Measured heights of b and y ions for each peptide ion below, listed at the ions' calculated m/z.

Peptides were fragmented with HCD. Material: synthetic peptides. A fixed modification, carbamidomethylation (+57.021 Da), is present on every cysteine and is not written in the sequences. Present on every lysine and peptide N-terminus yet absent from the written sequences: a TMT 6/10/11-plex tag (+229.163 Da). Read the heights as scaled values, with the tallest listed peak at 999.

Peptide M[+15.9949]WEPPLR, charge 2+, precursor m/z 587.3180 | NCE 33
175.119	390	y1
377.206	80	b1
385.256	20	y3
482.309	999	y4
563.285	40	b2
611.351	30	y5
692.328	280	b3
789.380	20	b4
797.430	70	y6
999.517	20	b6

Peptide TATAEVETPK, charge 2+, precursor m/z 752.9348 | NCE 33
331.218	280	b1
376.276	150	y1
402.255	260	b2
473.328	999	y2
503.303	230	b3
574.376	290	y3
703.382	420	b5
931.493	250	b7
1002.567	70	y7
1032.541	180	b8
1103.615	60	y8
1174.652	60	y9

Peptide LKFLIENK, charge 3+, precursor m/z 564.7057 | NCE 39
343.254	173	b1
350.760	345	b2^2
376.276	210	y1
424.294	641	b3^2
480.836	999	b4^2
490.319	358	y2
537.378	407	b5^2
601.899	296	b6^2
619.361	555	y3
658.921	111	b7^2
675.431	222	y7^2
700.512	37	b2
732.445	469	y4
845.529	136	y5
847.581	49	b3
960.665	62	b4
992.598	99	y6
1073.749	37	b5
1202.791	49	b6

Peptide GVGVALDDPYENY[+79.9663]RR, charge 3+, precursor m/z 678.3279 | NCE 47
175.119	569	y1
287.192	440	b1
287.629	20	y3^2
331.220	30	y2
344.650	90	y4^2
386.260	310	b2
409.171	30	y5^2
443.282	999	b3
490.703	100	y6^2
539.229	250	y7^2
542.350	819	b4
574.250	30	y3
613.387	529	b5
688.293	50	y4
726.471	40	b6
817.335	40	y5
841.498	60	b7
956.525	100	b8
1077.451	20	y7

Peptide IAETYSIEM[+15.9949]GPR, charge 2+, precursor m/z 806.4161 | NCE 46
175.119	490	y1
272.172	330	y2
329.193	619	y3
343.254	999	b1
414.291	689	b2
476.229	20	y4
543.334	869	b3
644.382	739	b4
807.445	430	b5
894.477	529	b6
1007.561	70	b7
1136.604	40	b8

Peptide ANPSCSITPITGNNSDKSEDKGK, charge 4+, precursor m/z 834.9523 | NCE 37
301.207	120	b1
376.276	130	y1
395.781	220	y3^2
415.250	480	b2
433.297	70	y2
453.295	60	y4^2
493.643	220	y7^3
512.303	30	b3
560.996	20	y9^3
561.332	40	y6^2
599.010	20	y10^3
599.335	250	b4
637.025	30	y11^3
656.032	40	y12^3
689.714	190	y13^3
727.409	50	y14^3
739.961	330	y7^2
759.366	240	b5
759.760	709	y15^3
790.555	230	y3
793.443	190	y16^3
797.474	40	y8^2
840.990	110	y9^2
846.398	649	b6
898.012	80	y10^2
905.582	40	y4
913.491	30	y19^3
955.033	100	y11^2
959.482	260	b7
974.853	30	y21^3
983.544	340	y12^2
1034.068	500	y13^2
1060.529	739	b8
1090.610	150	y14^2
1121.657	60	y6
1139.136	999	y15^2
1189.660	220	y16^2
1246.202	30	y17^2
1270.666	30	b10
1274.124	50	b20^2
1478.915	30	y7

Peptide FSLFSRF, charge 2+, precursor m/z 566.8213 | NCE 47
166.086	100	y1
322.187	40	y2
377.239	390	b1
409.219	140	y3
464.271	999	b2
556.288	50	y4
577.355	639	b3
669.372	40	y5
724.423	150	b4
756.404	170	y6

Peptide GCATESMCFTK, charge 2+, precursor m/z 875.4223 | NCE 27
287.192	370	b1
376.276	999	y1
447.222	559	b2
477.323	619	y2
518.259	490	b3
619.307	490	b4
624.392	370	y3
748.350	919	b5
784.422	519	y4
835.382	410	b6
915.463	270	y5
966.422	280	b7
1002.495	739	y6
1126.453	270	b8
1131.538	230	y7
1232.585	320	y8
1273.521	210	b9
1374.569	160	b10

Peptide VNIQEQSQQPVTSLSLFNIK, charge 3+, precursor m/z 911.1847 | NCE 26
376.276	829	y1
443.282	85	b2
489.360	319	y2
556.366	128	b3
603.403	648	y3
684.424	330	b4
724.440	404	y11^2
750.471	957	y4
788.469	74	y12^2
813.467	319	b5
863.555	468	y5
941.525	500	b6
950.587	924	y6
1028.557	244	b7
1063.671	170	y7
1150.703	170	y8
1156.616	340	b8
1251.751	213	y9
1284.675	999	b9
1447.872	340	y11
1480.796	64	b11

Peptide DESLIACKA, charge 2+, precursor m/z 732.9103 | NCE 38
345.197	629	b1
447.313	270	y2
474.240	470	b2
561.272	799	b3
607.344	420	y3
674.356	999	b4
678.381	500	y4
688.386	90	b8^2
787.440	529	b5
791.465	210	y5
858.477	240	b6
904.549	60	y6
991.581	90	y7
1018.508	70	b7
1120.623	70	y8

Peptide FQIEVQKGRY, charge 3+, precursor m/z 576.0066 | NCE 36
377.239	333	b1
395.204	111	y3
490.298	666	y6^2
505.297	888	b2
611.361	111	y8^2
618.381	666	b3
666.408	333	b7^2
675.391	555	y9^2
694.919	333	b8^2
747.424	999	b4
846.492	333	b5
880.520	111	y5
979.589	111	y6
1108.631	222	y7
1221.715	111	y8